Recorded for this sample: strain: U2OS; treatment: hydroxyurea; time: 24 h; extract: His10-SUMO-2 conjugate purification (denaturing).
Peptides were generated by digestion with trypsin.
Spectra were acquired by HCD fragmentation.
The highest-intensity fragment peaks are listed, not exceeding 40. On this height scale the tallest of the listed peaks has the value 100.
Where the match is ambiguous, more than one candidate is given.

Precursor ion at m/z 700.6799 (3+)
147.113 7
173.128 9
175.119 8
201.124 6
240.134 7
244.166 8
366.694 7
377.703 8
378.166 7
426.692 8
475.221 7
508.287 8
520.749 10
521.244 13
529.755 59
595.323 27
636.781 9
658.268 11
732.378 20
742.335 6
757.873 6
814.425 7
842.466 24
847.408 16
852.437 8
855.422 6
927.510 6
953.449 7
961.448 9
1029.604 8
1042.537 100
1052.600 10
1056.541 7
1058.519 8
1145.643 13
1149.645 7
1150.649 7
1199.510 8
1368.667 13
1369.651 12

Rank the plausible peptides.
FSFRYILDPNDHSAVYR, 0.99

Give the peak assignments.
175.119 → y1
508.287 → y4
595.323 → y5
732.378 → y6
366.694 → y6(2+)
847.408 → y7
961.448 → y8
529.755 → y9(2+)
814.425 → b6
927.510 → b7
1042.537 → b8
1368.667 → b11
520.749 → y9-H2O(2+)

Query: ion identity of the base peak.
m/z: 1042.537 | Ion: b8 | Description: the first 8 residues (FSFRYILD), charge 1+

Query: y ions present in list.
y1, y4, y5, y6, y7, y8 and y9.